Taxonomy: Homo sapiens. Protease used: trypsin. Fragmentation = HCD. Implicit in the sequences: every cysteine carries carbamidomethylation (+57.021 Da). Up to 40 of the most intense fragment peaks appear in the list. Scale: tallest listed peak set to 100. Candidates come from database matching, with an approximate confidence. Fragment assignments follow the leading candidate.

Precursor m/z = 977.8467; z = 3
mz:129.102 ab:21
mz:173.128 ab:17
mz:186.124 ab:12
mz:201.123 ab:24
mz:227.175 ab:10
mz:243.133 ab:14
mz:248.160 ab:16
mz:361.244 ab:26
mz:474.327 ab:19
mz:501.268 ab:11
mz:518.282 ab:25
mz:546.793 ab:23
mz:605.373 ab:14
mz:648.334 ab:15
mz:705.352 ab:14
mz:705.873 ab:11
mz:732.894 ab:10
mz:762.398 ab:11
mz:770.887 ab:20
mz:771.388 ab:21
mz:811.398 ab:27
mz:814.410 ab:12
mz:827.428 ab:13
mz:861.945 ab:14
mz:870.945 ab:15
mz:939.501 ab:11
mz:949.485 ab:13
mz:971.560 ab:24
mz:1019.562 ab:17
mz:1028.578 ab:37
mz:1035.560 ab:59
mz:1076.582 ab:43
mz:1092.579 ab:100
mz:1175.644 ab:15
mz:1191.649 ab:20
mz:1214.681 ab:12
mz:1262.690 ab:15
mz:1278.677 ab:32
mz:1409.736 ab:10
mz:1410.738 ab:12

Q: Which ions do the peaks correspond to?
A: y1-18 129.102, a2 173.128, internal GK 186.124, b2 201.123, internal LL 227.175, internal LE 243.133, y2 248.160, y3 361.244, y4 474.327, b5 501.268, y9^2+ 518.282, y10^2+ 546.793, y5 605.373, b6 648.334, b13^2+ 770.887, b13^2+ isotope 771.388, b7 811.398, b14^2+ 827.428, b15-18^2+ 861.945, b15^2+ 870.945, b8 939.501, y9-64 971.560, y10-64 1028.578, y9 1035.560, y10 1092.579, y11 1191.649, y12-64 1214.681, y12 1278.677, b12 1409.736, b12 isotope 1410.738

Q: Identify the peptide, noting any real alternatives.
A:
* VTGKDFYKDLLEMLSVGPSM(ox)VMILTK 0.95
* VTGKDFYKDLLEMLSVGPSMVM(ox)ILTK 0.05

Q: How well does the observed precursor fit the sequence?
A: Calculated m/z: 977.8475; error: -0.8 ppm.

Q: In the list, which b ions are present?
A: b2, b5, b6, b7, b8, b12, b13, b14 and b15.

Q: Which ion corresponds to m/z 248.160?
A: m/z 248.160 is labelled y2, which refers to the last 2 residues (TK), charge 1+.